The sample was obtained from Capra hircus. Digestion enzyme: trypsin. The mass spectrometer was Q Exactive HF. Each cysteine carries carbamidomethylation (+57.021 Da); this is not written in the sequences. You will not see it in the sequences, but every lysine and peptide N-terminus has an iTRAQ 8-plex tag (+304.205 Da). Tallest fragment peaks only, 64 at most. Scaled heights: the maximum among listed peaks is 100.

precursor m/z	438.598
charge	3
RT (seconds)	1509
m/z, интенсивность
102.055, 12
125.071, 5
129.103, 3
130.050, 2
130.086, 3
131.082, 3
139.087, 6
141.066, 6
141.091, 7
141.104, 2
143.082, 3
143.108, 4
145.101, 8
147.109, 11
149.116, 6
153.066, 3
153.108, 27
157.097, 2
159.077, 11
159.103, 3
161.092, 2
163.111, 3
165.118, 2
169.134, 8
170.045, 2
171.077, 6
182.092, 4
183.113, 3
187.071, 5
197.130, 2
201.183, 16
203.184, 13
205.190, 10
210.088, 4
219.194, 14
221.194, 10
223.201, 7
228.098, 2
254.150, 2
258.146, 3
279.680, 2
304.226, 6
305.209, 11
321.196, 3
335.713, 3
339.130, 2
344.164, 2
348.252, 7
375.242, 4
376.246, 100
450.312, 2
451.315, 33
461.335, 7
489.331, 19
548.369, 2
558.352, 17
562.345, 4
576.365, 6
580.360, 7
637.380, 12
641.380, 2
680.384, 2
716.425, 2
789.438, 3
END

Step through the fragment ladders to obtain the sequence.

Precursor m/z 438.598, charge 3+, neutral mass 1312.772 Da.

y series, reading in from the C-terminus, initial value water plus a proton (19.018):
y1 451.315: +432.297 = K(+304.21)
y2 580.360: +129.045 = E
y3 637.380: +57.020 = G
From the final y ion to the full peptide (MH+): 676.40 = a gap, not read here

b series, reading in from the N-terminus, initial value a proton (1.007):
b1 376.246: +375.239 = A with the terminal +304.21
b2 489.331: +113.085 = L/I
b3 576.365: +87.034 = S

From b 576.365, y 637.380 and the neutral mass: 101.04 = T

ALSTGEK, calculated mass 1312.781 Da, is the peptide that was matched. These steps cannot tell L from I.

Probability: 99%
Peak identities: immonium E at 102.06, TG-CO internal at 131.08, TG-H2O internal at 141.07, TG internal at 159.08, GE internal at 187.07, whole tag at 305.21, a1+ at 348.25, b1+ at 376.25, y1+ at 451.32, a2+ at 461.34, b2+ at 489.33, a3+ at 548.37, b3-H2O+ at 558.35, y2-H2O+ at 562.35, b3+ at 576.37, y2+ at 580.36, y3+ at 637.38, b5-H2O+ at 716.43